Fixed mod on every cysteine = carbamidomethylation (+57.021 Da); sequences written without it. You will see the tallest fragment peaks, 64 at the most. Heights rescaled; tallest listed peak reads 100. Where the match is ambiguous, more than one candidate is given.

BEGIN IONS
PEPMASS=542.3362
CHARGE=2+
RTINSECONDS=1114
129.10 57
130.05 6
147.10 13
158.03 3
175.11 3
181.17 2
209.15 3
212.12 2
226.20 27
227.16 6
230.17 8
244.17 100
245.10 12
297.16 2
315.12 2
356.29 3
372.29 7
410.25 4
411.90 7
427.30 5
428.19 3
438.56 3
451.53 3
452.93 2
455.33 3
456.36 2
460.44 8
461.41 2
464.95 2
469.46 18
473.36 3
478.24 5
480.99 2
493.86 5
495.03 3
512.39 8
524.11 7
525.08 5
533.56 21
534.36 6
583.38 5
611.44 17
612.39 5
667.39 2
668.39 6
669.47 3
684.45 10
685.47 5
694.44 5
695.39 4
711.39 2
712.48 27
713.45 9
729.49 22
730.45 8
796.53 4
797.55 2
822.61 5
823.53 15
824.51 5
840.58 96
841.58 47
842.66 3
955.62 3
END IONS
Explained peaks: 175.11 -> y1 +R; 684.45 -> y6; 840.58 -> y7 +R; 955.62 -> y8 +D; 244.17 -> b2 +QD; 796.53 -> b7; 158.03 -> y1-NH3; 823.53 -> y7-NH3; 469.46 -> y8-H2O++; 226.20 -> b2-H2O; 372.29 -> a3; 533.56 -> precursor-H2O++; 685.47 -> y6 13C; 797.55 -> b7 13C; 824.51 -> y7-NH3 13C; 841.58 -> y7 13C
Top candidate: QDRLAVLLR (confidence 0.95)
Modified residues: none
Formula: C47H86N16O13
Calculated monoisotopic mass: 1082.6560 Da
Protein match: Uncharacterized protein (Tb11.01.3730, Q382Z2)
Neutral mass: 1082.658 Da
Order not shown by the fragments: L4-L7

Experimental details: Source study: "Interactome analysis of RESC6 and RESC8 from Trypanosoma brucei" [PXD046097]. Sampled organism(s): Trypanosoma brucei. Sample details: strain: procyclic form 29-13; material: mitochondrial extract; extract: streptavidin pulldown of biotinylated proteins; genotype: RESC6-TurboID, RESC14 RNAi. Protein digestion was performed with trypsin. Spectra from Orbitrap Fusion Lumos, fragmentation method HCD. The fragment scans are low resolution (about ±0.5 m/z).